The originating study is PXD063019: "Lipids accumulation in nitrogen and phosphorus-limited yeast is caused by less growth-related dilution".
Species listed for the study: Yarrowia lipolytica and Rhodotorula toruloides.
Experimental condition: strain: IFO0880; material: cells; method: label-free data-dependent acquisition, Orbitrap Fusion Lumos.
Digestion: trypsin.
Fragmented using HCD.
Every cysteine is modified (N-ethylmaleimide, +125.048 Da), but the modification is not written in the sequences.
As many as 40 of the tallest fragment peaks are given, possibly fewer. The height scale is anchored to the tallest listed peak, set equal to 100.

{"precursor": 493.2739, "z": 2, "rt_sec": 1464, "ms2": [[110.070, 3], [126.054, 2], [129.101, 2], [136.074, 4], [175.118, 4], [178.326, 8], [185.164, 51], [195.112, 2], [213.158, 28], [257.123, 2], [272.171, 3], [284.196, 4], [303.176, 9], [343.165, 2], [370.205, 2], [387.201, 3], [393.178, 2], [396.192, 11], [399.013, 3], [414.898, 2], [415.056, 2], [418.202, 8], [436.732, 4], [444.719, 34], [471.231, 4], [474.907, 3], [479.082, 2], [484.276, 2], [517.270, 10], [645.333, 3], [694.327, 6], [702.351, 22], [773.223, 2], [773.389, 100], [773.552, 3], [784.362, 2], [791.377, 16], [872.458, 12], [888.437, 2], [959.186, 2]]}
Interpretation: IVAGQVDAGR [99%]
Modifications: none
Chemical formula: C41H72N14O14
Precursor error: -2.0 ppm
Share of listed intensity explained: 68%
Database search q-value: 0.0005
Source protein: Ankyrin repeat-containing domain protein (FGENESH: predicted gene_1.538, A0A0K3C7N9)
Protein positions: 181-190
Taxon: Rhodotorula toruloides
Neutral mass: 984.533 Da
Peak annotations:
mz,ion
175.118,y1
185.164,a2
213.158,b2
257.123,int AGQ
284.196,b3
303.176,y3
343.165,y7-NH3++
387.201,y8++
418.202,y4
436.732,y9++
484.276,parent-H2O++
517.270,y5
645.333,y6
702.351,y7
773.389,y8
872.458,y9